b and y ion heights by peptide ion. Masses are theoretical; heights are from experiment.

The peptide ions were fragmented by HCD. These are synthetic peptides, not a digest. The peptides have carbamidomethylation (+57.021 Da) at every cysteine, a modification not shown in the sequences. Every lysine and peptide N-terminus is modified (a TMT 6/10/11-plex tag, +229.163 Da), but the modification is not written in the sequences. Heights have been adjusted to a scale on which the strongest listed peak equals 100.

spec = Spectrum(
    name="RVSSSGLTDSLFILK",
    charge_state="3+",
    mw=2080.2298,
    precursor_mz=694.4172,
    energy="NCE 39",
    peakList=[
    (373.722, 1, "b5 2+"),
    (376.276, 75, "y1"),
    (386.271, 3, "b1"),
    (402.232, 8, "b6 2+"),
    (458.774, 10, "b7 2+"),
    (489.360, 100, "y2"),
    (509.298, 9, "b8 2+"),
    (566.812, 80, "b9 2+"),
    (602.444, 43, "y3"),
    (610.328, 50, "b10 2+"),
    (666.870, 17, "b11 2+"),
    (740.404, 6, "b12 2+"),
    (749.512, 27, "y4"),
    (803.457, 4, "b6"),
    (862.596, 3, "y5"),
    (916.541, 3, "b7"),
    (949.628, 3, "y6"),
    (1132.616, 7, "b9"),
    (1219.648, 4, "b10"),
    (1332.732, 2, "b11")
]
)

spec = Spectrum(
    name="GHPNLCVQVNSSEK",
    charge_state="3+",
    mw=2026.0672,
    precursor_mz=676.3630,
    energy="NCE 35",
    peakList=[
    (287.192, 5, "b1"),
    (318.177, 67, "b4 2+"),
    (374.719, 58, "b5 2+"),
    (376.276, 28, "y1"),
    (397.216, 1, "y5 2+"),
    (424.251, 61, "b2"),
    (454.734, 100, "b6 2+"),
    (504.268, 43, "b7 2+"),
    (505.318, 19, "y2"),
    (521.303, 1, "b3"),
    (568.298, 59, "b8 2+"),
    (592.350, 33, "y3"),
    (617.832, 10, "b9 2+"),
    (635.346, 14, "b4"),
    (674.853, 3, "b10 2+"),
    (679.382, 43, "y4"),
    (718.369, 2, "b11 2+"),
    (748.430, 17, "b5"),
    (793.425, 79, "y5"),
    (892.494, 37, "y6"),
    (908.461, 11, "b6"),
    (1007.529, 12, "b7"),
    (1020.552, 18, "y7"),
    (1119.621, 7, "y8"),
    (1135.588, 6, "b8"),
    (1234.656, 2, "b9"),
    (1279.651, 3, "y9"),
    (1392.735, 1, "y10")
]
)

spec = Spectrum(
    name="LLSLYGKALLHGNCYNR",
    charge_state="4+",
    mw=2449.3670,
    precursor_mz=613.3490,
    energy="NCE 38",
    peakList=[
    (175.119, 15, "y1"),
    (289.162, 2, "y2"),
    (343.254, 12, "b1"),
    (456.338, 10, "b2"),
    (460.693, 50, "y7 2+"),
    (517.235, 4, "y8 2+"),
    (543.370, 26, "b3"),
    (556.692, 4, "b11 3+"),
    (575.699, 4, "b12 3+"),
    (612.256, 11, "y4"),
    (613.713, 34, "b13 3+"),
    (617.402, 41, "b7 2+"),
    (652.921, 94, "b8 2+"),
    (656.454, 33, "b4"),
    (667.057, 5, "b14 3+"),
    (703.381, 2, "y16 3+"),
    (709.463, 100, "b9 2+"),
    (726.299, 19, "y5"),
    (759.426, 3, "b16 3+"),
    (766.005, 49, "b10 2+"),
    (783.320, 91, "y6"),
    (787.925, 2, "y11 2+"),
    (816.436, 8, "y12 2+"),
    (819.518, 3, "b5"),
    (897.967, 6, "y13 2+"),
    (920.379, 32, "y7"),
    (954.509, 2, "y14 2+"),
    (1033.463, 11, "y8")
]
)

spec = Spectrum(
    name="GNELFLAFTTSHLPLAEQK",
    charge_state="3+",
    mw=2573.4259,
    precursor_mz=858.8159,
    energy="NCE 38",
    peakList=[
    (376.276, 45, "y1"),
    (457.779, 4, "y6 2+"),
    (504.334, 16, "y2"),
    (530.277, 7, "b3"),
    (633.377, 13, "y3"),
    (643.361, 15, "b4"),
    (704.414, 15, "y4"),
    (774.406, 5, "b12 2+"),
    (790.430, 31, "b5"),
    (817.498, 10, "y5"),
    (830.948, 4, "b13 2+"),
    (903.514, 24, "b6"),
    (914.551, 100, "y6"),
    (974.551, 34, "b7"),
    (1027.635, 10, "y7"),
    (1121.619, 11, "b8"),
    (1164.694, 3, "y8"),
    (1222.667, 6, "b9"),
    (1323.715, 2, "b10"),
    (1410.747, 5, "b11")
]
)